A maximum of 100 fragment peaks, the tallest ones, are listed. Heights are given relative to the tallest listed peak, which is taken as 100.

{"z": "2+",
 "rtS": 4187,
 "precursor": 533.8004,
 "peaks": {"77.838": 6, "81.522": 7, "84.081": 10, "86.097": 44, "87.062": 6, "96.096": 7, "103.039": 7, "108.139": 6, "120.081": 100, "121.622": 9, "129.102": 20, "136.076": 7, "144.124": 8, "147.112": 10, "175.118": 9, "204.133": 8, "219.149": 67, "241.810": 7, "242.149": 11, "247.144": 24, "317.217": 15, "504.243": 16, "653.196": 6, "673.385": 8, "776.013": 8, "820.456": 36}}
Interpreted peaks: 120.081: immonium F; 219.149: a2; 86.097: immonium L/I; 820.456: y7; 247.144: b2; 129.102: y1-H2O; 504.243: int(FDIQ); 317.217: y3; 242.149: int(IQ); 147.112: y1; 84.081: immonium K-NH3; 204.133: y2; 673.385: y6
Peptide: VFFDIQIGK (confident)
Calculated mass: 1065.5859 Da
Backbone bonds with an ion: 5 of 8

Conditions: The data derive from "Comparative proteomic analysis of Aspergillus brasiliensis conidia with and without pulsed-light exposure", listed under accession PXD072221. The sample originates from Aspergillus brasiliensis CBS 101740. Conditions of this sample: strain: CBS 101740; material: conidia; treatment: pulsed light; dose: 1.24 J/cm2. Cleavage enzyme: trypsin. The experiment used Q Exactive HF as its mass spectrometer.